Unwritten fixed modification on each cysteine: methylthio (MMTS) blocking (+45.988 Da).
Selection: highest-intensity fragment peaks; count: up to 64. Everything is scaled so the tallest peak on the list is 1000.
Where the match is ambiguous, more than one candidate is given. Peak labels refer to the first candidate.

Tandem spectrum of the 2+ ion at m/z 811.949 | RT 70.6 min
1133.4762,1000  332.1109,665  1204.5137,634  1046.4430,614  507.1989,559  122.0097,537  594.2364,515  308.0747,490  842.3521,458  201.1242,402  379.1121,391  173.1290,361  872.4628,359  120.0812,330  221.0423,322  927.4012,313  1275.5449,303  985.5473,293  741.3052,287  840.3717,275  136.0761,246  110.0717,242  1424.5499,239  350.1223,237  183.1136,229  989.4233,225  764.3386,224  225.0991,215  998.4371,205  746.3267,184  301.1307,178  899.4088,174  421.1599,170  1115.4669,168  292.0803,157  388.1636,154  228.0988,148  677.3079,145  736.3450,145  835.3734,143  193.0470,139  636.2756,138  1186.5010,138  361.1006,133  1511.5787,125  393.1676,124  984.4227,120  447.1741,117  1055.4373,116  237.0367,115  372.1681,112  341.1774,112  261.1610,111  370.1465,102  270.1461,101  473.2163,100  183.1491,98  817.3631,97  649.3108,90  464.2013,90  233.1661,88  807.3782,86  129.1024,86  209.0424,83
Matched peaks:
- 872.4628: y(8)
- 985.5473: y(9) +L
- 261.1610: b(2) +LF
- 233.1661: a(2)
- 120.0812: F immonium
- 136.0761: Y immonium
Proposed peptides:
1) LFYTILGVNGEQLR - 60%
Neutral mass: 1621.883 Da

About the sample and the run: The sample was sourced from Saccharomyces cerevisiae. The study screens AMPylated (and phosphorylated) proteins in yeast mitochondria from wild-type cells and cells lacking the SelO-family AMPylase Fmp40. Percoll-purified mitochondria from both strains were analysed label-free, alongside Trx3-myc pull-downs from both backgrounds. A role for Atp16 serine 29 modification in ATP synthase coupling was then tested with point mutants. Sample conditions: material: mitochondria; method: Orbitrap Exploris 480, DDA positive mode. Proteins were cut into peptides with trypsin.